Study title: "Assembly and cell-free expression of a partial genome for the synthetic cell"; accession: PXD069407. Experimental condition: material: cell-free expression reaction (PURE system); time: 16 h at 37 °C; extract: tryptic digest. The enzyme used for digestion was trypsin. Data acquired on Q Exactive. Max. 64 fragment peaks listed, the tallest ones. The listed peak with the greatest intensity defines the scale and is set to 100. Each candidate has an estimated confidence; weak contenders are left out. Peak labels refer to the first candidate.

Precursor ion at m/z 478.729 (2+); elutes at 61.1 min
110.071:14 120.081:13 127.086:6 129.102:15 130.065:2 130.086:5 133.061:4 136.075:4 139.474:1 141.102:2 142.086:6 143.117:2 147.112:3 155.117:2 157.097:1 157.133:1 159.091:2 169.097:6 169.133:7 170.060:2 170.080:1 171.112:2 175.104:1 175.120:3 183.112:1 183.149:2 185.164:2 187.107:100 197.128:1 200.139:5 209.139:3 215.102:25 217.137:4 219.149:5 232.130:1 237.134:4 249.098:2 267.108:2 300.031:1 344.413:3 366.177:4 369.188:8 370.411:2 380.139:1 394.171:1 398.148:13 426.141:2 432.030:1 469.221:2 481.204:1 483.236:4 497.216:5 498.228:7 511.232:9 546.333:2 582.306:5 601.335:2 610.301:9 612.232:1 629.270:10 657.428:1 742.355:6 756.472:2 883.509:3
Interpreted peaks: immonium H at 110.07 | y1 at 133.06 | a2 at 187.11 | HV-CO internal at 209.14 | b2 at 215.10 | y2 at 232.13 | HV internal at 237.13 | EH-H2O internal at 249.10 | EH internal at 267.11 | EHV internal at 366.18 | y3 at 369.19 | MEH-H2O internal at 380.14 | MEH internal at 398.15 | y4-NH3 at 481.20 | MEHV internal at 497.22 | y4 at 498.23 | LMEH internal at 511.23 | y5 at 629.27 | y6 at 742.36
Proposed sequence: DVLMEHVN
How sure: near certain, 99%
PTMs: none; Calculated mass: 955.4433 Da; Bonds covered: 6 of 7; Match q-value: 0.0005; Source protein: Glycerol-3-phosphate acyltransferase (plsB, P58130); Protein positions: 636-643; Precursor neutral mass: 955.443 Da; Cleavage: one end was not made by the enzyme